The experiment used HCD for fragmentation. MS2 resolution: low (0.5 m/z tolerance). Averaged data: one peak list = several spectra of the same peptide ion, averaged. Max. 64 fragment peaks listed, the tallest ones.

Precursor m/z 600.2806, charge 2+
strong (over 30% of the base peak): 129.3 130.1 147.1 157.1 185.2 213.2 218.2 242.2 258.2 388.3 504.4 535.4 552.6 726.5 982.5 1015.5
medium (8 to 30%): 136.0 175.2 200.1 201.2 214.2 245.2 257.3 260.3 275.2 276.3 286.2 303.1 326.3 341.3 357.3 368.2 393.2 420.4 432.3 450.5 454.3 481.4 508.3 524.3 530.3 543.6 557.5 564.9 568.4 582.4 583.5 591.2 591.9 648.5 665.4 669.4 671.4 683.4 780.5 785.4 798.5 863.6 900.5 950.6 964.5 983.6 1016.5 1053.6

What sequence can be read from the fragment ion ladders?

The precursor has m/z 600.2806 and charge 2+, which gives a neutral mass of 1198.547 Da.

In the y series, reading runs from the C-terminus and begins at water plus a proton (19.018):
y1 147.1: +128.1 = K/Q
y2 218.2: +71.1 = A
y4 420.4: +202.2 = a gap, perhaps A + M, or C + V, or D + S, or T + T
y5 535.4: +115.0 = D
y6 648.5: +113.1 = L/I
y7 785.4: +136.9 = H
y8 900.5: +115.1 = D
y9 1015.5: +115.0 = D
End of the y ladder to MH+: 184.1 = a gap, perhaps A + L/I, or P + S

The b ions, taken from the N-terminus, build up from a proton (1.007):
b2 185.2: +184.2 = a gap, perhaps A + L/I, or P + S
b? 665.4: +480.2 = a gap, not read here
b? 780.5: +115.1 = D
b? 982.5: +202.0 = a gap, perhaps A + M, or C + V, or D + S, or T + T
b? 1053.6: +71.1 = A
From the final b ion to the whole peptide (MH+ minus water): 127.9 = K/Q

Partial sequence: [184.2 Da]DDHLD[202.0 Da]A(K/Q). Each L may be isoleucine.

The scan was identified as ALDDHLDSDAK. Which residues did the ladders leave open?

184.2 Da is AL, whose residues add up to 184.121.
202.0 Da is SD, whose residues add up to 202.059.
Total: 1198.547 Da calculated, 1198.547 Da from the precursor.

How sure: 0.99
Assigned peaks: 218.2 -> y2, 147.1 -> y1, 157.1 -> a2, 982.5 -> b9, 1015.5 -> y9, 185.2 -> b2, 535.4 -> y5, 648.5 -> y6, 508.3 -> y9 2+, 665.4 -> b6, 785.4 -> y7, 420.4 -> y4, 564.9 -> y10 2+, 524.3 -> a5, 983.6 -> b9 13C, 780.5 -> b7, 900.5 -> y8, 964.5 -> b9-H2O, 1053.6 -> b10, 1016.5 -> y9 13C